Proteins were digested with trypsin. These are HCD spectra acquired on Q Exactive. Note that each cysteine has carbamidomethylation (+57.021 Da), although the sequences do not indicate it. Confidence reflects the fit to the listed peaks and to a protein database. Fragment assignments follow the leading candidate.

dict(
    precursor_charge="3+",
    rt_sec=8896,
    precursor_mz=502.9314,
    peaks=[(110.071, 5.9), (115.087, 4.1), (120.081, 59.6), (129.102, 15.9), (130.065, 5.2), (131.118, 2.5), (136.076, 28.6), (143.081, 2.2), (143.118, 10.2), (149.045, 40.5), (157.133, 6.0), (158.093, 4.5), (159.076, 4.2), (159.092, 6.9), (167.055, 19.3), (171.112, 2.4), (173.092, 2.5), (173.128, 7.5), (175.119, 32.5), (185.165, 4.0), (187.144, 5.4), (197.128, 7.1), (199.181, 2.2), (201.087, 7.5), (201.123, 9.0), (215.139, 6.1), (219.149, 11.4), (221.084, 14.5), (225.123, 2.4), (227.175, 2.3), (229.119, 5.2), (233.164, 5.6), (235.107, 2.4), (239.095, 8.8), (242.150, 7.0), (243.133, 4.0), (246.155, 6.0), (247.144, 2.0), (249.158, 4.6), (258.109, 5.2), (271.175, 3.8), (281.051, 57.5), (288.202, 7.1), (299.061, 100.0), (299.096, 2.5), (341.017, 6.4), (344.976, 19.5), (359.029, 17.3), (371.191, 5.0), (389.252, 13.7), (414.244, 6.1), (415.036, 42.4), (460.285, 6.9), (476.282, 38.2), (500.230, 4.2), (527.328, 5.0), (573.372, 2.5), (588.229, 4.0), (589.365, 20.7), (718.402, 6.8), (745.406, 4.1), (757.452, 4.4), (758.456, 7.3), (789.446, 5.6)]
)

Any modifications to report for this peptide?
No, nothing to report.

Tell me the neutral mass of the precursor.
It comes to 1505.772 Da, via (m/z − 1.00728) × 3.

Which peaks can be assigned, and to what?
y1 175.119 | y2 288.202 | y3 389.252 | y4 476.282 | y5 589.365 | y6 718.402 | y7 789.446 | b2 242.150 | b3 371.191 | b4 500.230 | y1-NH3 158.093 | y2-NH3 271.175 | b2-NH3 225.123 | imm F 120.081

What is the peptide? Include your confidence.
LQEEFAAELSTLR
Match confidence: almost certain
Other possibilities: -

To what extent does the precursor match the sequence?
The theoretical value, m/z 502.9315, yields a relative error of -0.1 ppm.

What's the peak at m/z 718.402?
Peak m/z 718.402 -> y6: the last 6 residues (ELSTLR), charge 1+.

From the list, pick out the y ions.
y1, y2, y3, y4, y5, y6 and y7.